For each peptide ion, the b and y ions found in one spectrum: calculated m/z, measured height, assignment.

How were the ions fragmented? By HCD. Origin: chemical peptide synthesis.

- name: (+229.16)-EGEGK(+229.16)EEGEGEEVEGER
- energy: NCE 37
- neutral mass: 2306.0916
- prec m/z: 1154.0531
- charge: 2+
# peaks
175.119 (840) y1
304.162 (40) y2
359.213 (390) b1
361.183 (1000) y3
416.234 (130) b2
490.226 (180) y4
545.277 (410) b3
589.294 (410) y5
602.298 (90) b4
702.356 (90) b9 2+
718.337 (330) y6
730.867 (80) b10 2+
795.388 (260) b11 2+
847.379 (70) y7
853.408 (50) y13 2+
859.910 (440) b12 2+
881.918 (280) y14 2+
904.401 (800) y8
909.444 (130) b13 2+
946.440 (50) y15 2+
959.556 (210) b5
973.965 (130) b14 2+
974.950 (290) y16 2+
1033.443 (100) y9
1066.997 (150) b16 2+
1088.599 (260) b6
1090.465 (720) y10
1217.641 (250) b7
1219.507 (380) y11
1274.663 (60) b8
1348.550 (160) y12
1403.705 (150) b9
1460.727 (80) b10
1589.770 (160) b11
1718.812 (70) b12
1762.829 (100) y14
1948.893 (60) y16

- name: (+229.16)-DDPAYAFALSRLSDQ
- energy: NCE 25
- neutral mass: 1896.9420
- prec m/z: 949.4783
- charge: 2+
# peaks
345.197 (140) b1
460.224 (1000) b2
628.314 (20) b4
705.353 (20) y6
718.872 (40) b11 2+
775.414 (20) b12 2+
791.377 (30) b5
818.930 (20) b13 2+
862.414 (30) b6
876.444 (910) b14 2+
1009.483 (20) b7
1036.542 (20) y9
1080.520 (20) b8
1107.579 (20) y10
1438.733 (230) y13
1553.759 (20) y14

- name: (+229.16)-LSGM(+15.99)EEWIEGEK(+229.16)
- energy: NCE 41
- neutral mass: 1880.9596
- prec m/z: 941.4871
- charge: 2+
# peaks
343.254 (870) b1
376.276 (920) y1
430.286 (480) b2
487.308 (480) b3
505.318 (230) y2
562.340 (1000) y3
634.343 (40) b4
691.382 (620) y4
763.386 (50) b5
804.466 (320) y5
892.428 (90) b6
990.546 (200) y6
1078.508 (20) b7
1119.588 (90) y7
1248.631 (50) y8

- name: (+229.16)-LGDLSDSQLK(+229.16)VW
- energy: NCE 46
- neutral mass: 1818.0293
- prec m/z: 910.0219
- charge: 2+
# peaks
205.097 (10) y1
343.254 (190) b1
400.276 (130) b2
515.303 (1000) b3
628.387 (120) b4
661.423 (90) y3
715.419 (110) b5
758.443 (50) b10 2+
774.508 (40) y4
830.446 (470) b6
917.478 (130) b7
989.598 (20) y6
1045.536 (180) b8
1158.620 (50) b9
1476.790 (10) y11